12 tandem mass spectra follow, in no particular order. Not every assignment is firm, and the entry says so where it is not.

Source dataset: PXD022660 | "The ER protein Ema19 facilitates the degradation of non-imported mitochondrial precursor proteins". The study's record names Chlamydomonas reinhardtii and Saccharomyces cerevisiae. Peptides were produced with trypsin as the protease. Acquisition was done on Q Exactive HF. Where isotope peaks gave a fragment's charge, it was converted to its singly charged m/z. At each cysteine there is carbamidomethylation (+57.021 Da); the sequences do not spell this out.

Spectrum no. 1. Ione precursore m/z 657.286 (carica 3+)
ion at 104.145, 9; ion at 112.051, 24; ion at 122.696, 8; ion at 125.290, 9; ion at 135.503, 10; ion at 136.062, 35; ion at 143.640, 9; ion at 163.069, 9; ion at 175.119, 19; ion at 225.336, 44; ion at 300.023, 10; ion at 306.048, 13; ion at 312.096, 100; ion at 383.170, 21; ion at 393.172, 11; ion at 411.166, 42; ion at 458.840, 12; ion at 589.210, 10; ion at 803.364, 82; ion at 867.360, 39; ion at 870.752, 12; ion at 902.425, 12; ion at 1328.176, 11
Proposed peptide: STGHGGGGGPNSSNM[Oxidation]GRMHR - speculative, 35%; or STGHGGGGGPNSSNMGRM[Oxidation]HR - speculative, 25%; or other - tentative, 40%
Interpreted peaks, taking the likeliest candidate: y6 = 803.364, b4 = 383.170, y1 = 175.119

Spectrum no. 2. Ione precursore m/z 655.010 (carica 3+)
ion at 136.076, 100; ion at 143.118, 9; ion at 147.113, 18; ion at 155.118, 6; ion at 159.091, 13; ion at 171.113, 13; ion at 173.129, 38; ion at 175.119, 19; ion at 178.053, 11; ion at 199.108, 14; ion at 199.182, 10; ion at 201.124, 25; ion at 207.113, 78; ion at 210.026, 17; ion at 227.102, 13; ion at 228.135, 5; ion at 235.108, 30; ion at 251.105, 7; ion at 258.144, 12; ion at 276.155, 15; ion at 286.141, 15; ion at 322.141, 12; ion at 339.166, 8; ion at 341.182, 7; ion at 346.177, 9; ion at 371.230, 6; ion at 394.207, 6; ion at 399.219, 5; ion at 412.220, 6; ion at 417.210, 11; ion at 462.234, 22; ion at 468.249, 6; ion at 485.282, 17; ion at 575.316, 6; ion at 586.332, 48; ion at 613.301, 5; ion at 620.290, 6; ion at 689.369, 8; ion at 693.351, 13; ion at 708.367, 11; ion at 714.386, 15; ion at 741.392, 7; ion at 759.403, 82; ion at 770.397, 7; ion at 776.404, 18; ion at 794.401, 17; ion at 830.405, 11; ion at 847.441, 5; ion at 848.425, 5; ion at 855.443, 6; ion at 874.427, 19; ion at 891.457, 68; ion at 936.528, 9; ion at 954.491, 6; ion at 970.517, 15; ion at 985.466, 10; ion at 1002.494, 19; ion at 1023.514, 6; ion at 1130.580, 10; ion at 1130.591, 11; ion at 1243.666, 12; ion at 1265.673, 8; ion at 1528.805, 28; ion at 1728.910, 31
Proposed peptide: AYSILGDIKQDPSLWEK - firm, 99%
Cleavages seen: 13 of 16 | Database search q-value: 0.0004 | Source protein: Essential for maintenance of the cell wall protein 1 (EMW1, P42842) | Protein's organism: Saccharomyces cerevisiae
Interpreted peaks: Y immonium = 136.076, y6 = 759.403, a2 = 207.113, int(SI-28) = 173.129, y15 = 1728.910, b2 = 235.108, y13 = 1528.805, int(SI) = 201.124, y3 = 462.234, y8 = 1002.494, y7 = 874.427, y1 = 147.113, y2 = 276.155, int(LGD) = 286.141, int(LG) = 171.113, W immonium = 159.091, y2-18 = 258.144, y10 = 1243.666, b3 = 322.141, y12^2 = 708.367, b4-18 = 417.210, y9 = 1130.580, y8-17 = 985.466, int(LG-28) = 143.118, y6-18 = 741.392, y4 = 575.316, int(SILG) = 371.230, int(PSLWE) = 613.301

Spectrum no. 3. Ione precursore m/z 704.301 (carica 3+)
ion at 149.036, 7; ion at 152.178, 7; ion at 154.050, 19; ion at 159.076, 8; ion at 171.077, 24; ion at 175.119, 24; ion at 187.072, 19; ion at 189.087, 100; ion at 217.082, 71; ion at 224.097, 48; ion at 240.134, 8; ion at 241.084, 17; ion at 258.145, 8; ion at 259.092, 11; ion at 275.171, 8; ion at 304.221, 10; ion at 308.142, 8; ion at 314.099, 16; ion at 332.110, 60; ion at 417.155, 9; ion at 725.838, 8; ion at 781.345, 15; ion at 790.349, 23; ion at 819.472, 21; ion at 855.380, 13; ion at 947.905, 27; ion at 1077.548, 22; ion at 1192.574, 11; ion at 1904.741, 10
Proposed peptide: SEDAEEEEDEESSNKKQK - good, 90%
Cleavages seen: 8 of 17 | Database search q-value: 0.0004 | Source protein: Nuclear localization sequence-binding protein (NSR1, P27476) | Protein's organism: Saccharomyces cerevisiae
Interpreted peaks: a2 = 189.087, b2 = 217.082, b3 = 332.110, y16^2 = 947.905, y13^2 = 790.349, y9 = 1077.548, y7 = 819.472, int(DA) = 187.072, b3-18 = 314.099, y13-18^2 = 781.345, y10 = 1192.574, int(EE) = 259.092, y2-17 = 258.145, int(DA-28) = 159.076, y12^2 = 725.838, y2 = 275.171

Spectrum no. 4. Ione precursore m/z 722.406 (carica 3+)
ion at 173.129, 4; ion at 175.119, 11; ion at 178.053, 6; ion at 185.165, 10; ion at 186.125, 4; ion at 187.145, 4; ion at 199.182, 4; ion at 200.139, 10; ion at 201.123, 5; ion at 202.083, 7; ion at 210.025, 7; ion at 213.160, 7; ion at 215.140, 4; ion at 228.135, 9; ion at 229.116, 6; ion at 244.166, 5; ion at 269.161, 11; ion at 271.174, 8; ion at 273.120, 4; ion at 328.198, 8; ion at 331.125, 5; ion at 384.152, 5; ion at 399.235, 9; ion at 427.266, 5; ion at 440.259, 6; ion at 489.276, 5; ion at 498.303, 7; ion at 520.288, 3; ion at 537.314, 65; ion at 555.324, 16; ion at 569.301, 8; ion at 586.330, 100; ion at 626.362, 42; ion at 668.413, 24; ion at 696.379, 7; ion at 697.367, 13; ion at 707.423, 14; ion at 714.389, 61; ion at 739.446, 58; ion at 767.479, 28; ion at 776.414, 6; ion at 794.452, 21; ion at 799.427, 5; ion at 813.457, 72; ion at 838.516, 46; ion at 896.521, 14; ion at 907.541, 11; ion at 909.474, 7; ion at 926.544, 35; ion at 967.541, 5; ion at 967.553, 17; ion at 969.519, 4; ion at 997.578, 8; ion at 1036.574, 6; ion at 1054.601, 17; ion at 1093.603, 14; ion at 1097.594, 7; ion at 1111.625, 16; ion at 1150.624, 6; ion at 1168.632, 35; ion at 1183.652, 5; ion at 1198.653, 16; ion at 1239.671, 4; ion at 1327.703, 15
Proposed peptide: AIVGKVWAAVDELVAGPIDNK - good, 90%
Cleavages seen: 7 of 20 | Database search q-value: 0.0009 | Source protein: Cyclin-D1-binding protein 1-like N-terminal domain-containing protein (CHLRE_16g665550v5, A8JF81) | Protein's organism: Chlamydomonas reinhardtii
Interpreted peaks: y5 = 586.330, y8 = 813.457, y7 = 714.389, y9 = 926.544, b11-17 = 1093.603, y14-18^2 = 697.367, y5-17 = 569.301, b10^2 = 498.303, y7-18 = 696.379, b9-17^2 = 440.259, y15^2 = 799.427, y4 = 489.276, b12 = 1239.671

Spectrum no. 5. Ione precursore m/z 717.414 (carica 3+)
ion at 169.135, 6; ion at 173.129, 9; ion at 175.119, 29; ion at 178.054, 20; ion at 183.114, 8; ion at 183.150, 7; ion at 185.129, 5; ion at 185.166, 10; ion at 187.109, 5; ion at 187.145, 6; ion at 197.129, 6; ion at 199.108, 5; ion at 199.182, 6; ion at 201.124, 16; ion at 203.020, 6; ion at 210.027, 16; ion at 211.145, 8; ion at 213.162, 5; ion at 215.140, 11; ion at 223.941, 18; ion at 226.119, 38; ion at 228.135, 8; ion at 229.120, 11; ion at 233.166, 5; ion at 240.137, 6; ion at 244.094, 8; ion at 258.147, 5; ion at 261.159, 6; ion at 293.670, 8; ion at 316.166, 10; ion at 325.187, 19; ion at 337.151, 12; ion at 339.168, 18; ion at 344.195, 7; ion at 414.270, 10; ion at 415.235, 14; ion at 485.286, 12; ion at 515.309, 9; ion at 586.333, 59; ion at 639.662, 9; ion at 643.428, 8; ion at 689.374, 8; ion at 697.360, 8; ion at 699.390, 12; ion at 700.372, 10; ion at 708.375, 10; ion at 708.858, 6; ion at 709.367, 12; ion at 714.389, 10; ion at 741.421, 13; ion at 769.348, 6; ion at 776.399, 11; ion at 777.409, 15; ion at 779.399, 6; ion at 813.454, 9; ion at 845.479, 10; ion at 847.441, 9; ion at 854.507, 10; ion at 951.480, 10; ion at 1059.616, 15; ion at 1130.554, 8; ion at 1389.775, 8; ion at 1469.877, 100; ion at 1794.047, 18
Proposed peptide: LDQPQVPLSLTLSDKNLLR - good, 90%
Cleavages seen: 7 of 18 | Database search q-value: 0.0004 | Source protein: Poly(A) polymerase (PAP1, P29468) | Protein's organism: Saccharomyces cerevisiae
Interpreted peaks: y13 = 1469.877, y1 = 175.119, int(PQV) = 325.187, b3-18 = 339.168, y16 = 1794.047, a2 = 201.124, y9 = 1059.616, y6-17 = 741.421, b2 = 229.120, y7 = 845.479, y5 = 643.428

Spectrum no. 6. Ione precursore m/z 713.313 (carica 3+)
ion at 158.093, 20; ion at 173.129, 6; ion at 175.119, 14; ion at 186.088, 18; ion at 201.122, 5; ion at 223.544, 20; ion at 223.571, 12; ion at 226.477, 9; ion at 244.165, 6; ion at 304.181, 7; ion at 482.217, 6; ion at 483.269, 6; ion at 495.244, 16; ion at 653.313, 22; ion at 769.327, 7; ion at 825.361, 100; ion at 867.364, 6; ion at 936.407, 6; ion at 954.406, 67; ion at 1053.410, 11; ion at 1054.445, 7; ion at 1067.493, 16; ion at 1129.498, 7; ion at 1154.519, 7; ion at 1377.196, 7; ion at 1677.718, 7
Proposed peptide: NASAHNSSQSSLEGDSASSSSK - good, 90%
Cleavages seen: 8 of 21 | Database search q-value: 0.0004 | Source protein: Flippase kinase 1 (FPK1, P53739) | Protein's organism: Saccharomyces cerevisiae
Interpreted peaks: y9 = 825.361, y10 = 954.406, y7 = 653.313, a2 = 158.093, b2 = 186.088, y11 = 1067.493, y5 = 495.244, y12 = 1154.519, b8 = 769.327, int(SL-28) = 173.129, int(SL) = 201.122

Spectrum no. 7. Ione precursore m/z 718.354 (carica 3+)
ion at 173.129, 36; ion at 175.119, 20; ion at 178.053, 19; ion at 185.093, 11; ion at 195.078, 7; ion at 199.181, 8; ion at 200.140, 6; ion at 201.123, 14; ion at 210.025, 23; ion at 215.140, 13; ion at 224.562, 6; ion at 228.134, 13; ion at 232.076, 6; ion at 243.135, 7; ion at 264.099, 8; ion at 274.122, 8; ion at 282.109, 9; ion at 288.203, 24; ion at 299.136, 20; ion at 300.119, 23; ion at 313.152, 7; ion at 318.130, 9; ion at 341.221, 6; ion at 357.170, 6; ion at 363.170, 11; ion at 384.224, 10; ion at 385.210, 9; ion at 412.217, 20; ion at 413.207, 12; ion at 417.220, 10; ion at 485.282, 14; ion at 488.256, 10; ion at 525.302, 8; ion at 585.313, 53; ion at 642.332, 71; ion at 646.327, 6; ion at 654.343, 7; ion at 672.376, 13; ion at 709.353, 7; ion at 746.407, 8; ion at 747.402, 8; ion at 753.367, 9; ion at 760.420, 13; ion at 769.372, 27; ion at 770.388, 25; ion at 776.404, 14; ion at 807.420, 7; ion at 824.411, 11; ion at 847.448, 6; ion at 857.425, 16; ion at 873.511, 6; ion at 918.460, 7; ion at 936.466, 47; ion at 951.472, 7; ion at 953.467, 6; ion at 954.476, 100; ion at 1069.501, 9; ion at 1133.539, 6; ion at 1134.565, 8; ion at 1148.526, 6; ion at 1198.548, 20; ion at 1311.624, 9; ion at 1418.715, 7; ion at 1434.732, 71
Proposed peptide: ETSIPSNLLEDPSQGPAANGR - firm, 99%
Cleavages seen: 12 of 20 | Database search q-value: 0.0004 | Source protein: ATP-dependent RNA helicase DBP10 (DBP10, Q12389) | Protein's organism: Saccharomyces cerevisiae
Interpreted peaks: y10 = 954.476, y7 = 642.332, y6 = 585.313, y10-18 = 936.466, int(SI-28) = 173.129, y8 = 770.388, b3-18 = 300.119, y12 = 1198.548, int(PSN) = 299.136, y1 = 175.119, int(IPSN) = 412.217, y9 = 857.425, int(SI) = 201.123, int(NL) = 228.134, int(LE-28) = 215.140, b4-18 = 413.207, b8-18 = 824.411, int(PS) = 185.093, y5 = 488.256, y4 = 417.220, y13 = 1311.624, b3 = 318.130, y8-17 = 753.367, y11 = 1069.501, int(SIPS) = 385.210, int(PSNLL) = 525.302, int(PSNLLE) = 654.343, int(LE) = 243.135, y7-17^2 = 313.152, y18^2 = 918.460, int(NL-28) = 200.140, int(NLL) = 341.221, y19-17^2 = 953.467

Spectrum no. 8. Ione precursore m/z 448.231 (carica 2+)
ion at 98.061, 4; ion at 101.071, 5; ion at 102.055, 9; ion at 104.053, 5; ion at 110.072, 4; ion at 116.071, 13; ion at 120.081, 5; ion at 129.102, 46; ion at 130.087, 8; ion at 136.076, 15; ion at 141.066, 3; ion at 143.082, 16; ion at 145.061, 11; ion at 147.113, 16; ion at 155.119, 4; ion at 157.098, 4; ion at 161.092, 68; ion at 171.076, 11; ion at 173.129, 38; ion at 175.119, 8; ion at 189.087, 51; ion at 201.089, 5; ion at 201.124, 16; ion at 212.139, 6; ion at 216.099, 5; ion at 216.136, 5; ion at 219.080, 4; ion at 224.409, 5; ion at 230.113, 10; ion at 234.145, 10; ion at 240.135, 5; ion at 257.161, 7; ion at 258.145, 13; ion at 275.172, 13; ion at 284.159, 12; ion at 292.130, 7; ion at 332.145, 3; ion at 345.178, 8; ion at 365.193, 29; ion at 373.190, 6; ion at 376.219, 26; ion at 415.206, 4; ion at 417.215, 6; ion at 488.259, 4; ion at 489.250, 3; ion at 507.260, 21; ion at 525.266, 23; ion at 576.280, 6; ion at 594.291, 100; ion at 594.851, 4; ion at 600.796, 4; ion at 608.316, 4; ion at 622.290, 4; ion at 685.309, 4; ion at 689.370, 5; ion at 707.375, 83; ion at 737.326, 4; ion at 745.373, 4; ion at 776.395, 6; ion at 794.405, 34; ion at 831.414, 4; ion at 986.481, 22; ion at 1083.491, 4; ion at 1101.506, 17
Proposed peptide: TSLSMTQK - firm, 99%
Cleavages seen: 7 of 7 | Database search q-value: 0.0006 | Source protein: Efficient mitochondria targeting-associated protein 19 (EMA19, Q12155) | Protein's organism: Saccharomyces cerevisiae
Interpreted peaks: y5 = 594.291, y6 = 707.375, a2 = 161.092, b2 = 189.087, y1-18 = 129.102, int(SL-28) = 173.129, y7 = 794.405, y3 = 376.219, y4 = 507.260, int(SL) = 201.124, y1 = 147.113, y2 = 275.172, y2-17 = 258.145, b3-18 = 284.159, b2-18 = 171.076, int(TQ) = 230.113, y1-17 = 130.087, y2-18 = 257.161, y7-18 = 776.395, y5-18 = 576.280, y6-18 = 689.370, Q immonium = 101.071, M immonium = 104.053, int(SM) = 219.080, y4-18 = 489.250

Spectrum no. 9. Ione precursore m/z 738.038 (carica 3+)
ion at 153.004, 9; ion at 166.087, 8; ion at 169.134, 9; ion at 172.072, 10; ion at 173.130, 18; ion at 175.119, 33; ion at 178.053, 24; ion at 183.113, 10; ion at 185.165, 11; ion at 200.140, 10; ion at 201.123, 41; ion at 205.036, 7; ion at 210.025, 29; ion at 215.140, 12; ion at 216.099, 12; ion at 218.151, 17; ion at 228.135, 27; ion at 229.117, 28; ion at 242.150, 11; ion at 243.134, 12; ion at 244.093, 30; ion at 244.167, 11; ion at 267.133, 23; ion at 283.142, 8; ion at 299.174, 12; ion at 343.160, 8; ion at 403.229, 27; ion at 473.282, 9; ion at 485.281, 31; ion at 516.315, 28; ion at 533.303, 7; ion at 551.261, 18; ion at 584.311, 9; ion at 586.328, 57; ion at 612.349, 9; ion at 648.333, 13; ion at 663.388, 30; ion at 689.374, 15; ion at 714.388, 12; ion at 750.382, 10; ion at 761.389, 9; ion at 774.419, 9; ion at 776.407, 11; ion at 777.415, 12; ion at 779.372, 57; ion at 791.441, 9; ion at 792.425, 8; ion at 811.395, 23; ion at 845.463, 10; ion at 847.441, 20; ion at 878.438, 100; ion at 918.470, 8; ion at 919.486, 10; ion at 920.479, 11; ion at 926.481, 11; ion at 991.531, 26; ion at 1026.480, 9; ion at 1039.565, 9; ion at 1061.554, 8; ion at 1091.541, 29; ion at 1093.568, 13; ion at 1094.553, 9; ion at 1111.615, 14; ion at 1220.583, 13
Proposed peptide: EIARPPDFLFSQYDTGISR - good, 90%
Cleavages seen: 8 of 18 | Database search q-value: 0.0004 | Source protein: Pre-mRNA-splicing factor PRP21 (PRP21, P32524) | Protein's organism: Saccharomyces cerevisiae
Interpreted peaks: y1 = 175.119, y7 = 811.395, y6 = 648.333, b2 = 243.134, a2 = 215.140, b8 = 926.481, y9 = 1026.480, b9 = 1039.565, b7-18 = 761.389, y5 = 533.303
Apparently also in the isolation window: LGEHNIDVLEGNEQFINAAK [z=3] - y2 = 218.151, y4 = 403.229, y5 = 516.315, b5 = 551.261, y6 = 663.388, b7 = 779.372, y7 = 791.441, b8 = 878.438, y8 = 920.479, y10 = 1091.541, y11 = 1220.583

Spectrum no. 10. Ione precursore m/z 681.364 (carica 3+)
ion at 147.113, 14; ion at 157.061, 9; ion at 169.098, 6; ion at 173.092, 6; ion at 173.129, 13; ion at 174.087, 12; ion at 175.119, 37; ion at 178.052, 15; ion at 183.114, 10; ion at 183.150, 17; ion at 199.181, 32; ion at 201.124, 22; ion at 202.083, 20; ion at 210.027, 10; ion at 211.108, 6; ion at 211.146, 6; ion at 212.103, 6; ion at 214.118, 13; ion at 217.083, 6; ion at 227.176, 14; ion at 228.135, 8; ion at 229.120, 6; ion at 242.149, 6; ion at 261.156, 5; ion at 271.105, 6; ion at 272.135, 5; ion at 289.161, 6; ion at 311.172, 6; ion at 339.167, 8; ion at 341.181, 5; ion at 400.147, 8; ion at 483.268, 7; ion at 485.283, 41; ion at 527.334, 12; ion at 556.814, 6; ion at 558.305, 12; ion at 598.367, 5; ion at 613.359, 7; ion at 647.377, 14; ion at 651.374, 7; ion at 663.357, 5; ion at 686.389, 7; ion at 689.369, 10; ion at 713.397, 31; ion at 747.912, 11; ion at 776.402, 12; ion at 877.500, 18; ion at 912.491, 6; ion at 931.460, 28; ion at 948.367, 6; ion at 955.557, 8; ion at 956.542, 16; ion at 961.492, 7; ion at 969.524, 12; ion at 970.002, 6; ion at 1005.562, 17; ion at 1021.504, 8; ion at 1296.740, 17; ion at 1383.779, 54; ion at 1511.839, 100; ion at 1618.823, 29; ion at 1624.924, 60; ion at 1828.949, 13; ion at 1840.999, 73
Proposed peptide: VNPIGSVASASKPSMVAANNK - good, 90%
Cleavages seen: 6 of 20 | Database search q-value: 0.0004 | Source protein: Protein STU2 (STU2, P46675) | Protein's organism: Saccharomyces cerevisiae
Interpreted peaks: y17 = 1618.823, y9 = 931.460, y1 = 147.113, y19 = 1828.949, b2 = 214.118, b3 = 311.172, y2 = 261.156

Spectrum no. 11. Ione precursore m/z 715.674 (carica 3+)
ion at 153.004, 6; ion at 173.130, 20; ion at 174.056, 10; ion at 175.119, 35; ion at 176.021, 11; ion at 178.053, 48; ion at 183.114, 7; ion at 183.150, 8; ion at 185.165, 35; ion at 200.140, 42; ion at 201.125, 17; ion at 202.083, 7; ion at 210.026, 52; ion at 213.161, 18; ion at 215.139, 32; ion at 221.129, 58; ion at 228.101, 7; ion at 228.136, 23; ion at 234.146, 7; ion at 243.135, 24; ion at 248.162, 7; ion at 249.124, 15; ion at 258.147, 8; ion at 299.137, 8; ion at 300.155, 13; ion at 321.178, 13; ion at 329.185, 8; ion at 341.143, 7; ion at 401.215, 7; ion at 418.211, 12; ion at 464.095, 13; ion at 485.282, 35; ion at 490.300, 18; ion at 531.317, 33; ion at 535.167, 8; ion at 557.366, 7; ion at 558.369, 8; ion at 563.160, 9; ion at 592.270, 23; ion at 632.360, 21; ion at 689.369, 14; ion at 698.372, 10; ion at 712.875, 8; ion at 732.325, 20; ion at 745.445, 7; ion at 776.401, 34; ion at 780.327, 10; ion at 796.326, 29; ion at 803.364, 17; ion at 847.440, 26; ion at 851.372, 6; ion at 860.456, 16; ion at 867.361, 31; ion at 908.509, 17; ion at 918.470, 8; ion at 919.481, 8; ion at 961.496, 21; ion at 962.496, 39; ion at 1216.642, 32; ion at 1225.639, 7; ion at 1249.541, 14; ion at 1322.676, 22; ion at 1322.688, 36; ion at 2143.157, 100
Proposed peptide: TFEEM[Oxidation]EKYYYITPISSK - good, 90%
Cleavages seen: 7 of 16 | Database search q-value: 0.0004 | Source protein: Alpha-1,3-mannosyltransferase MNN1 (MNN1, P39106) | Protein's organism: Saccharomyces cerevisiae
Interpreted peaks: a2 = 221.129, y5 = 531.317, y6 = 632.360, y8 = 908.509, b2 = 249.124, y3 = 321.178, y2 = 234.146, y7 = 745.445

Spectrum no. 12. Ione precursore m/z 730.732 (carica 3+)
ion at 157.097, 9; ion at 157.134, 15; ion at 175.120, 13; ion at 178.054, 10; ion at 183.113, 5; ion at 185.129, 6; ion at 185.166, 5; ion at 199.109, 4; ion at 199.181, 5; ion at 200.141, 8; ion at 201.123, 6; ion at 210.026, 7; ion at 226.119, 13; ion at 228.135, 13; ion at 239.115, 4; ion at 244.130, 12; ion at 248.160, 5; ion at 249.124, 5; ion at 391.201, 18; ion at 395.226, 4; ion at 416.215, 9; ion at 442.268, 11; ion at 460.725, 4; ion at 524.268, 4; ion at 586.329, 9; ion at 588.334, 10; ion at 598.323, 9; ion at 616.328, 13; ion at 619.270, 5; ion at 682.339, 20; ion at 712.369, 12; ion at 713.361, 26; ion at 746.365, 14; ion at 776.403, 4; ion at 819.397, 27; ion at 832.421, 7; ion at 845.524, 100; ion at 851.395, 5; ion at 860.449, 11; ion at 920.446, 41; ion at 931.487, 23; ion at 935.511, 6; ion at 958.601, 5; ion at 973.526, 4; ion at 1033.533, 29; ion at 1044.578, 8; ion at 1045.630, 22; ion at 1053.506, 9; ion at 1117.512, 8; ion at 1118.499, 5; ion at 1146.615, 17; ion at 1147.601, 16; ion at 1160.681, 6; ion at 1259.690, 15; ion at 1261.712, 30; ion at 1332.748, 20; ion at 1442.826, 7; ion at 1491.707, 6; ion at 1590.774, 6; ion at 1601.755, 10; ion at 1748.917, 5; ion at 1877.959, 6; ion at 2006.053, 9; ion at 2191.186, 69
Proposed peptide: ALKEFEGGVIIITHSAEFTK - firm, 99%
Cleavages seen: 13 of 19 | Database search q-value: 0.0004 | Source protein: Elongation factor 3A (YEF3, P16521) | Protein's organism: Saccharomyces cerevisiae
Interpreted peaks: y8 = 920.446, y9 = 1033.533, y7 = 819.397, b9 = 931.487, y6 = 682.339, y10 = 1146.615, a2 = 157.134, y11 = 1259.690, b4 = 442.268, y18 = 2006.053, b10 = 1044.578, b8 = 832.421, y17 = 1877.959, b2 = 185.129, y16 = 1748.917, y2 = 248.160, y3 = 395.226, y4 = 524.268, y8^2 = 460.725